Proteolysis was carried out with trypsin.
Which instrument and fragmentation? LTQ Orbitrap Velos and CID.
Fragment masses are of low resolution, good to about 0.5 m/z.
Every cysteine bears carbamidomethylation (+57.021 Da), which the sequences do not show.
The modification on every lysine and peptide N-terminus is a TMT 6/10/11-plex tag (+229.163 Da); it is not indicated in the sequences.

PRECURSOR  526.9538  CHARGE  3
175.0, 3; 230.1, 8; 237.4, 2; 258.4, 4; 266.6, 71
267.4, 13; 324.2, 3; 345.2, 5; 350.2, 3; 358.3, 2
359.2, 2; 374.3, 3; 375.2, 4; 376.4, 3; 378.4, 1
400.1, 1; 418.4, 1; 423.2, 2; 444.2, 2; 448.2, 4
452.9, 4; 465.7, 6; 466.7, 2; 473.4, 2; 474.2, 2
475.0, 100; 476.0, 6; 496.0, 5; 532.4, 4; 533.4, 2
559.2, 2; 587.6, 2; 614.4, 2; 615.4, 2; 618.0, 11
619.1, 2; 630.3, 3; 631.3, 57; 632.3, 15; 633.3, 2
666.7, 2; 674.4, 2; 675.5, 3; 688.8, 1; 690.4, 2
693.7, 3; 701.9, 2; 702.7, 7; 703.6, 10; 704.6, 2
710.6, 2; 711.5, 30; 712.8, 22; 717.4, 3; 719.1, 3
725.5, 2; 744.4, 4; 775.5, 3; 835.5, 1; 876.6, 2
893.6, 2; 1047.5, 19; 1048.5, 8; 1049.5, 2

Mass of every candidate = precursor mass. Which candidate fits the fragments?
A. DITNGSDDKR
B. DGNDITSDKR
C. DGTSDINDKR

B, which is DGNDITSDKR. The number of matched b and y ions is 9 for A, 13 for B and 8 for C.

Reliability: 99%
Marked peaks:
475.0  y6++
266.6  y2++
631.3  b4
1047.5  b8
632.3  b4 M+1
618.0  y9++
1048.5  b8 M+1
345.2  b1
744.4  b5
324.2  y3++
717.4  y4-NH3
374.3  a2
175.0  y1
423.2  b6++
835.5  y5